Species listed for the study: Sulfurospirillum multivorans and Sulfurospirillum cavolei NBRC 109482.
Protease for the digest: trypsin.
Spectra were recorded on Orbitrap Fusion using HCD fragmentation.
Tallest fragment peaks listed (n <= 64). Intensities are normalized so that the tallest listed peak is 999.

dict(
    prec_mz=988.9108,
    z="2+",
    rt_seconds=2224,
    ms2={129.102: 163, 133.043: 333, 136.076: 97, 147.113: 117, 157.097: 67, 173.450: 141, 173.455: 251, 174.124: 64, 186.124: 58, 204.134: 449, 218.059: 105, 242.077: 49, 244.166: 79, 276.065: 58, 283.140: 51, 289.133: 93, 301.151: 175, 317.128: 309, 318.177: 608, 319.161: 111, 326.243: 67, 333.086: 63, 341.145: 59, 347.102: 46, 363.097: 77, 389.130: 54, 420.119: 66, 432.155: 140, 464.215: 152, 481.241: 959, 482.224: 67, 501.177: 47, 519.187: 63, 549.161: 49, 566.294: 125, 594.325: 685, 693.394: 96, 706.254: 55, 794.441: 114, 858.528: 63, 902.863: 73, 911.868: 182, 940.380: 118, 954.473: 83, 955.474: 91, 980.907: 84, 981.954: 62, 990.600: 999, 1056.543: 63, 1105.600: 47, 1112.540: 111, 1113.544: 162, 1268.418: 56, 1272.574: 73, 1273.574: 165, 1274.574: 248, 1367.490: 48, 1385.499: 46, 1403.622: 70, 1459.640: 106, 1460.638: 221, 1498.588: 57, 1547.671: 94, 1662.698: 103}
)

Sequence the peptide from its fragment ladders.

The uncharged mass of the precursor at m/z 988.9108 (2+) is 1975.807 Da.

The y-ion series, read from the C-terminus, with a start of 19.018 (water plus a proton):
y1 147.113: +128.095 = K
y2 204.134: +57.021 = G
y3 318.177: +114.043 = N
y4 481.241: +163.064 = Y
y5 594.325: +113.084 = L/I
y6 693.394: +99.069 = V
y7 794.441: +101.047 = T
y8 954.473: +160.032 = C(+57.02)
y10 1112.540: +158.067 = a gap (could be A + S, or G + T, in either order)
y11 1272.574: +160.034 = C(+57.02)
Taking the last y ion from MH+ leaves 704.24 = residues not identified by this step

b series (read from the N-terminus; start 1.007, a proton):
b? 157.097: +156.090 = a gap (could be R, or G + V, in either order)
b? 317.128: +160.031 = C(+57.02)
b? 432.155: +115.027 = perhaps D
b? 519.187: +87.032 = S

Across the two ladders, b 519.187 to the complement of y 1272.574: 186.06 = a gap (could be W, or A + D, or E + G, in either order)

Partial sequence: [156.090 Da]C(cam)[115.027 Da]S[186.06 Da]C(cam)[158.067 Da]C(cam)TVLYNGK. L = Leu or Ile.

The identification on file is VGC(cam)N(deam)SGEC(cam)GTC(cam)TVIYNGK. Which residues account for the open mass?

The gap of 156.090 is VG, calculated 156.090.
The gap of 115.027 is N(deam), calculated 115.027.
The gap of 186.06 is GE, calculated 186.064.
The gap of 158.067 is GT, calculated 158.069.
Calculated mass 1975.807 Da; observed 1975.807 Da.

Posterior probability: 0.99
Marked peaks: 481.24 y4, 594.33 y5, 318.18 y3, 204.13 y2, 133.04 imm C(cam), 317.13 b3, 301.15 y3-NH3, 129.10 a2, 464.22 y4-NH3, 432.16 b4, 147.11 y1, 794.44 y7, 1112.54 y10, 218.06 GC(cam) internal, 136.08 imm Y, 693.39 y6, 289.13 a3, 955.47 y8 isotope, 954.47 y8, 363.10 C(cam)N(deam)S internal, 1272.57 y11, 157.10 b2, 420.12 GC(cam)N(deam)S internal, 519.19 b5, 333.09 GC(cam)N(deam) internal, 186.12 y2-H2O, 276.07 C(cam)N(deam) internal, 389.13 N(deam)SGE internal, 501.18 b5-H2O, 347.10 GEC(cam) internal